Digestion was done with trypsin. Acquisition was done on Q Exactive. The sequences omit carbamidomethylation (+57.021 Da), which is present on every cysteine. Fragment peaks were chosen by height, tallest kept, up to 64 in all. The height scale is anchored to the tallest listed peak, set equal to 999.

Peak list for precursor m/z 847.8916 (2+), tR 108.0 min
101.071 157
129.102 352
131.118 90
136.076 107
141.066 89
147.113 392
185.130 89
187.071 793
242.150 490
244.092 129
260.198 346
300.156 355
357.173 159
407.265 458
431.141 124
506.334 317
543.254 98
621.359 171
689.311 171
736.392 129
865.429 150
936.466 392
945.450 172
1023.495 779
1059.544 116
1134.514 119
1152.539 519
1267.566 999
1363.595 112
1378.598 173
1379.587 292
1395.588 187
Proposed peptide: GELQDESAEDDVFLK [uncertain] / GEIQDESAEDDVFLK [uncertain]
Mass alone cannot separate the I and L versions.
Observed mass: 1693.769 Da
Peak labels for the leading candidate:
101.071 157 imm(Q)
129.102 352 y1-H2O
131.118 90 ?
136.076 107 ?
141.066 89 ?
147.113 392 y1
185.130 89 ?
187.071 793 b2
242.150 490 int. LQ
244.092 129 int. QD
260.198 346 y2
300.156 355 b3
357.173 159 ?
407.265 458 y3
431.141 124 int. AEDD
506.334 317 y4
543.254 98 ?
621.359 171 y5
689.311 171 y12-H2O++
736.392 129 y6
865.429 150 y7
936.466 392 y8
945.450 172 ?
1023.495 779 y9
1059.544 116 ?
1134.514 119 ?
1152.539 519 y10
1267.566 999 y11
1363.595 112 ?
1378.598 173 y12-NH3
1379.587 292 ?
1395.588 187 ?